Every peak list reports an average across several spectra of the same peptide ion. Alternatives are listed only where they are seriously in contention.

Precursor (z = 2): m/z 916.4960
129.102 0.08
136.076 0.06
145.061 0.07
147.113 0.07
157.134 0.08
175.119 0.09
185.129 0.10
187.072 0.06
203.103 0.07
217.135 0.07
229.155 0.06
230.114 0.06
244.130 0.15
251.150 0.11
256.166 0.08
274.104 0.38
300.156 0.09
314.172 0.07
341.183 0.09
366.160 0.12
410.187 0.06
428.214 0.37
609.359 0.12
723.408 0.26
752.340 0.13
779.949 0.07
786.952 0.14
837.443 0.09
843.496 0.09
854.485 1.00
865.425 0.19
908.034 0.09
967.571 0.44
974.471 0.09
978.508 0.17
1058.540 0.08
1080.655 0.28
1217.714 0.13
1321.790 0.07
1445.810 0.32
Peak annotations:
175.12,y_1
854.49,y_8
967.57,y_9
1080.66,y_10
1217.71,y_11
609.36,y_11²⁺
1445.81,y_13
723.41,y_13²⁺
779.95,y_14²⁺
145.06,b_2
274.10,b_3
752.34,b_7
865.43,b_8
978.51,b_9
187.07,GE internal
251.15,HL internal
300.16,GEI internal
366.16,PMH internal
Call: SGEIPMHLLPGQAVNLR (high, 99%)
Formula: C80H134N24O23S
Theoretical neutral mass: 1830.9774 Da
Cleavages seen: 8 of 16
Protein match: Tetraacyldisaccharide 4'-kinase (lpxK, P27300)
Protein's organism: Escherichia coli

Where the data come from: Origin (species): Escherichia coli. Spectra were acquired by HCD fragmentation.